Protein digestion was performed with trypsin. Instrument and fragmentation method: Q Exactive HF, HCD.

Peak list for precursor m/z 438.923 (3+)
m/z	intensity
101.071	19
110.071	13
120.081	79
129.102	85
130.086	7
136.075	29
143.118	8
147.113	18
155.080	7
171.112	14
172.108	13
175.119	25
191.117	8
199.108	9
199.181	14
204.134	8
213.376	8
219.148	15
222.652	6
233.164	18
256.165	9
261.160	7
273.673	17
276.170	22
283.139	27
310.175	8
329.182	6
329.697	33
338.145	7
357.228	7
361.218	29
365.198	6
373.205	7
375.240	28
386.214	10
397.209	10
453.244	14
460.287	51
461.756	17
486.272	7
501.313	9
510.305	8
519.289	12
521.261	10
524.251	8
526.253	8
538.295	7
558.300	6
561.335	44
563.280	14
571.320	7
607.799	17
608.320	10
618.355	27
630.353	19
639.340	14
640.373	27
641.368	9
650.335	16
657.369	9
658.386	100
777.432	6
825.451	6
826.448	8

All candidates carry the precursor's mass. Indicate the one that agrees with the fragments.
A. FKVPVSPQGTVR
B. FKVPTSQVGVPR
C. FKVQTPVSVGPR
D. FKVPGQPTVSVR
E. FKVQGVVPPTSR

Final answer: D, FKVPGQPTVSVR. Ion types: b and y; matched: 7 for A, 3 for B, 3 for C, 9 for D and 3 for E.

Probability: 0.99
Marked peaks: 101.071 immonium Q | 120.081 immonium F | 155.080 internal-PG | 171.112 internal-PT-CO | 172.108 y3-H2O++ | 175.119 y1 | 199.108 internal-PT | 276.170 b2 | 283.139 internal-PGQ | 329.697 y6++ | 357.228 b3-H2O | 361.218 y3 | 375.240 b3 | 460.287 y4 | 461.756 y9-H2O++ | 561.335 y5 | 640.373 y6-H2O | 641.368 y6-NH3 | 657.369 b6 | 658.386 y6 | 825.451 y8-H2O | 826.448 y8-NH3